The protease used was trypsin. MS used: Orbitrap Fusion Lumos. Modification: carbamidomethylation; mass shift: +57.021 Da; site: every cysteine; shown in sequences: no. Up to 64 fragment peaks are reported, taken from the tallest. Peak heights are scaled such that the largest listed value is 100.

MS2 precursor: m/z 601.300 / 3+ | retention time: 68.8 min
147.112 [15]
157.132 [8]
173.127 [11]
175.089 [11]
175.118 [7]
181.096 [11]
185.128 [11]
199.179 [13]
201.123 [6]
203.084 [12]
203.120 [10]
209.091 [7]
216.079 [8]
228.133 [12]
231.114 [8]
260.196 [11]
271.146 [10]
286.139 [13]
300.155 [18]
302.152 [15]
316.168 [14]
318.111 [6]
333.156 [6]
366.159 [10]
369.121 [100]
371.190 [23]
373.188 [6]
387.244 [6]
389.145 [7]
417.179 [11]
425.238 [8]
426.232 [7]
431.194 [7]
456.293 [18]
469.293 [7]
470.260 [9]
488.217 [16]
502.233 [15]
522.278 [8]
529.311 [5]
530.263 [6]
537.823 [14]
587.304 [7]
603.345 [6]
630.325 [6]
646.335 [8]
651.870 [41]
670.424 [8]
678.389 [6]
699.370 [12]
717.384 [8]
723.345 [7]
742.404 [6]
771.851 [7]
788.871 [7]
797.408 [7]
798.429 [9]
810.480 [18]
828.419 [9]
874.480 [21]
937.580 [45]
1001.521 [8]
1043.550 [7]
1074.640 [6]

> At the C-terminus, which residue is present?
Lysine (K).

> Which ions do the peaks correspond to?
{"y1 +K": 147.112, "y2 +I": 260.196, "y8": 937.580, "y8++": 469.293, "y9 +H": 1074.640, "y9++": 537.823, "y10++ +M": 603.345, "y11++ +P": 651.870, "y12++ +M": 717.384, "y13++ +C": 797.408, "b2 +(pyro)-QP": 209.091, "b3 +C": 369.121, "b13++": 771.851, "y9-NH3++": 529.311, "a2": 181.096, "internal-PMH": 366.159, "internal-PDRPLV": 678.389}

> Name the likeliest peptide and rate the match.
(pyro)-QPCMPMHPDRPLVIK
P(correct): 99%

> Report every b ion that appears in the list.
b2, b3 and b13.

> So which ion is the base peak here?
It is b3 at m/z 369.121: the first 3 residues (QPC), charge 1+.

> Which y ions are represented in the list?
y1, y2, y8, y9, y10, y11, y12 and y13.